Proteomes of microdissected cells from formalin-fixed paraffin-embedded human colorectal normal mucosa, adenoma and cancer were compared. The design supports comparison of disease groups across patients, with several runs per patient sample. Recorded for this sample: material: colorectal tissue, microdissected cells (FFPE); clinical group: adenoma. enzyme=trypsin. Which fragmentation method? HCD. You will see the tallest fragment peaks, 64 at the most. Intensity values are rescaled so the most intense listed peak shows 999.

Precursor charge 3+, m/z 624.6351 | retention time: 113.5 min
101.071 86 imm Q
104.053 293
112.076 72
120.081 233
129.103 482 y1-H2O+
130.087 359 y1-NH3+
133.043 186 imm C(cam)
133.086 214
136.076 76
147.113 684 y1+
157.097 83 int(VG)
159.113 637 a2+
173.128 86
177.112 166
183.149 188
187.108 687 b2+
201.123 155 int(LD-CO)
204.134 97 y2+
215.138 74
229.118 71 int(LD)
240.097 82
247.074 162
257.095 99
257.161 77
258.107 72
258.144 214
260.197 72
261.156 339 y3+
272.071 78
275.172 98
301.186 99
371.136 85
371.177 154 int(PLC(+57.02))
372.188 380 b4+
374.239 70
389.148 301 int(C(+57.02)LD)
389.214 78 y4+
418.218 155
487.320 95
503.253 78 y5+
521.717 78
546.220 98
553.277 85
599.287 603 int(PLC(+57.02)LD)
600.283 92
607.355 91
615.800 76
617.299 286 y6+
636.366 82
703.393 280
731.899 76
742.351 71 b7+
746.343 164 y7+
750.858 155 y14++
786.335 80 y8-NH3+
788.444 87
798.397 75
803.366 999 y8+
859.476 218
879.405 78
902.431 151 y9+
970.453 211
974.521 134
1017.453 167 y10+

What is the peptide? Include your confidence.
SVGQPLC(+57.02)LDVGENNQGGK (prob. 0.99)

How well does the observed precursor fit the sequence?
m/z calculated: 624.6354. Resulting error: -0.5 ppm.

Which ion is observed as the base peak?
The identity of the m/z 803.366 peak is y8+: the last 8 residues (GENNQGGK), charge 1+.

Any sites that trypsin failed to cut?
The peptide contains none.